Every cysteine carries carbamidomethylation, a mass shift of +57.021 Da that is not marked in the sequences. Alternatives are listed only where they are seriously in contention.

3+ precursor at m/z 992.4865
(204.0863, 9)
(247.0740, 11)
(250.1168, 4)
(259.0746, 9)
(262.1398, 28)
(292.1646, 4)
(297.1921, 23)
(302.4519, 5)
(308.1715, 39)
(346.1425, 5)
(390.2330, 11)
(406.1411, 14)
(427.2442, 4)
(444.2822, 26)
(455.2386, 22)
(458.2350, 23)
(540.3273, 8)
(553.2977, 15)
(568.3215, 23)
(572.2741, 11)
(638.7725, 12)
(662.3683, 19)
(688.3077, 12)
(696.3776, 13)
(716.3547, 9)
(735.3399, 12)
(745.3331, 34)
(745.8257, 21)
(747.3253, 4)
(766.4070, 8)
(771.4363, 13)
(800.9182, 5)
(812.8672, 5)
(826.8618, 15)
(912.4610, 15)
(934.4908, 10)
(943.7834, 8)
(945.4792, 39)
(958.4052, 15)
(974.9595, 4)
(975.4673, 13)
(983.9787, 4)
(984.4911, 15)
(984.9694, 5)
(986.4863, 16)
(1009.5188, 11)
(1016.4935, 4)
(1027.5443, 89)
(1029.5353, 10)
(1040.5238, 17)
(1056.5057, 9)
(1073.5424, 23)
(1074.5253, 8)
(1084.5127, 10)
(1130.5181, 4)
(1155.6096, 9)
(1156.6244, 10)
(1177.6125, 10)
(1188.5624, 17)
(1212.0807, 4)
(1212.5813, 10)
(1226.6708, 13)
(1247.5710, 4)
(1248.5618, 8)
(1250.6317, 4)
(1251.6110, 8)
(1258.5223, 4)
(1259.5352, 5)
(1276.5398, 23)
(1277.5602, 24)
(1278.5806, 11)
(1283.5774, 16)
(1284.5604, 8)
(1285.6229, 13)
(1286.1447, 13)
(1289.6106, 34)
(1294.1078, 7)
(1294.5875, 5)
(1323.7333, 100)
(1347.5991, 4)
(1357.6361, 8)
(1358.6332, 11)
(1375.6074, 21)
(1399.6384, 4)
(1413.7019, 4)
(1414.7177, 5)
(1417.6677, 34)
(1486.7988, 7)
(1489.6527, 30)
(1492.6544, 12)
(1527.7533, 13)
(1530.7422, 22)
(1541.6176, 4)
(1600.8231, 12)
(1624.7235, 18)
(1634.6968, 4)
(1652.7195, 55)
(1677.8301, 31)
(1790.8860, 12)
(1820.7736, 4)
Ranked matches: no peptide assigned
Observed mass: 2974.438 Da

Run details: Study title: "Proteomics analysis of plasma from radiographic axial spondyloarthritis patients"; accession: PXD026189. Species: Homo sapiens. Plasma depleted of six abundant proteins (Hu6 affinity cartridge), short SDS-PAGE migration, single band excised, trypsin digestion, label-free LC-MS/MS on Q Exactive HF. Recorded for this sample: material: depleted plasma; time: baseline; treatment: none (pre-treatment); clinical group: axial spondyloarthritis, non-responder. The proteins underwent trypsin digestion. MS instrument: Q Exactive HF.